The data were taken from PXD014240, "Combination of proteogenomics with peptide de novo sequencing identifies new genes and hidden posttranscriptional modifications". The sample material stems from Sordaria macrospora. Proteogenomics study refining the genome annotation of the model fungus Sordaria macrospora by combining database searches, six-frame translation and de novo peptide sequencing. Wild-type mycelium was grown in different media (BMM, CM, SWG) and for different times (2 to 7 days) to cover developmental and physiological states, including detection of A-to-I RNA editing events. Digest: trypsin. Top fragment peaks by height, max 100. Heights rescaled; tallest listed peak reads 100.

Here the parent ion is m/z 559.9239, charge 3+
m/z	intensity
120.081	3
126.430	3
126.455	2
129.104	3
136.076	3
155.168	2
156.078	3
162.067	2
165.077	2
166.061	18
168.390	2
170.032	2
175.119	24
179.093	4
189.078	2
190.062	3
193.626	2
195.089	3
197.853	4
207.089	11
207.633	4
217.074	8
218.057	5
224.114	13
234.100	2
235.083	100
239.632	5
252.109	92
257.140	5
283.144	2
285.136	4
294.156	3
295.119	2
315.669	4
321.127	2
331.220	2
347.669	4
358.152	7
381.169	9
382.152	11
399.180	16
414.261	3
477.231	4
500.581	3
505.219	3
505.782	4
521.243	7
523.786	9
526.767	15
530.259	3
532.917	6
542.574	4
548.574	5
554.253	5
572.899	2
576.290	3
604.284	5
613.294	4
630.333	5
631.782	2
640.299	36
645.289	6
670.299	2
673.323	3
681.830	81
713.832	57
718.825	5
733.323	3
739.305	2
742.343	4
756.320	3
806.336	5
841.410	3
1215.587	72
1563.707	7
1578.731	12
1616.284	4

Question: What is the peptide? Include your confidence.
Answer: NHFYGHVESEM(+15.99)RR
Certainty: 0.99

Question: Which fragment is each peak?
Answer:
175.119  y1
331.220  y2
239.632  y3(2+)
347.669  y5(2+)
530.259  y8(2+)
640.299  y10(2+)
713.832  y11(2+)
1563.707  y12
252.109  b2
399.180  b3
756.320  b6
414.261  y3-CH4SO
207.633  y3-CH4SO(2+)
630.333  y5-CH4SO
315.669  y5-CH4SO(2+)
521.243  y8-H2O(2+)
1215.587  y10-CH4SO
631.782  y10-NH3(2+)
681.830  y11-CH4SO(2+)
234.100  b2-H2O
235.083  b2-NH3
381.169  b3-H2O
382.152  b3-NH3
739.305  b6-NH3
224.114  a2
554.253  precursor-NH3(3+)
195.089  GH internal
257.140  HF-CO internal
285.136  HF internal
294.156  GHV internal
358.152  YGH internal
505.219  HFYG internal
120.081  F immonium
136.076  Y immonium

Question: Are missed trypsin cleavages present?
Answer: After R12; 1 in total.

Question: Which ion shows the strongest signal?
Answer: The peak at m/z 235.083 is the ion b2-NH3, which here means the first 2 residues (NH), charge 1+ after loss of ammonia.

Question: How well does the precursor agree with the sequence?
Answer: The computed m/z is 559.9232; the error is therefore +1.2 ppm.

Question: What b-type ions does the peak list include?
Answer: b2, b3 and b6.